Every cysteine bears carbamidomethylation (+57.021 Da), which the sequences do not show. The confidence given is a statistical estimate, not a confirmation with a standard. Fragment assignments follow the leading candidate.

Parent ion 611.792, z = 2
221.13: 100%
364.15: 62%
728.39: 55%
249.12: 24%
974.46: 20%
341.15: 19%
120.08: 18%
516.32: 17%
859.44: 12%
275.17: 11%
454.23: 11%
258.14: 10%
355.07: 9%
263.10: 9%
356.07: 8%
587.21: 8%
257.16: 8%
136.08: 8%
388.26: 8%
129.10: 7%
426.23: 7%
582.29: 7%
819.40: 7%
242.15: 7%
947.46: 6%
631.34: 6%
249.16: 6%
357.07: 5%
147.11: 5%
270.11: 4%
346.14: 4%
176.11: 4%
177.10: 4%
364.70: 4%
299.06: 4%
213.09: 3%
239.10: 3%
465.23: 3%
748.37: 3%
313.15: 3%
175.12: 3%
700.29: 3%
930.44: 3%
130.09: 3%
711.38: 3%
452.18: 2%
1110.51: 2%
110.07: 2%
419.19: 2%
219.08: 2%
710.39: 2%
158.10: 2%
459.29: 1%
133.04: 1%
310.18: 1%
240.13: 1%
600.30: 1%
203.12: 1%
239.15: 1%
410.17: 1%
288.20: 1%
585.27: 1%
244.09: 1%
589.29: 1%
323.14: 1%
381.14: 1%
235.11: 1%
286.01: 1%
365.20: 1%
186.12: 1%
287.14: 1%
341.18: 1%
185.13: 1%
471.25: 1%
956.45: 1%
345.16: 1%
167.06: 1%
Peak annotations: {"y1 +K": 147.11, "y2 +Q": 275.17, "y3 +I": 388.26, "y4 +A": 459.29, "y5 +G": 516.32, "y6 +D": 631.34, "y7 +P": 728.39, "y7^2": 364.70, "y8 +M": 859.44, "y9 +D": 974.46, "b2 +TF": 249.12, "b3 +D": 364.15, "y1-18": 129.10, "y1-17": 130.09, "y2-18": 257.16, "y2-17": 258.14, "y7-18": 710.39, "y9-18": 956.45, "b3-18": 346.14, "a2": 221.13, "internal AI": 185.13, "internal PD": 213.09, "internal FD-28": 235.11, "internal IQ": 242.15, "internal DGA": 244.09, "internal FD": 263.10, "internal PDG": 270.11, "internal PDGA": 341.15, "internal PDGAI": 454.23, "internal PDGAIQ": 582.29, "F immonium": 120.08}
Peptide call: TFDMPDGAIQK, 99%
Explained intensity: 77%
Backbone bonds with an ion: 9 of 10
Source protein: BAG domain-containing protein (A0A3Q7FL82)
Location: 359-369
Neutral mass: 1221.569 Da

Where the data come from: The origin of the sample is Solanum lycopersicum. Protease: trypsin. Measurements were performed with Q Exactive as the instrument.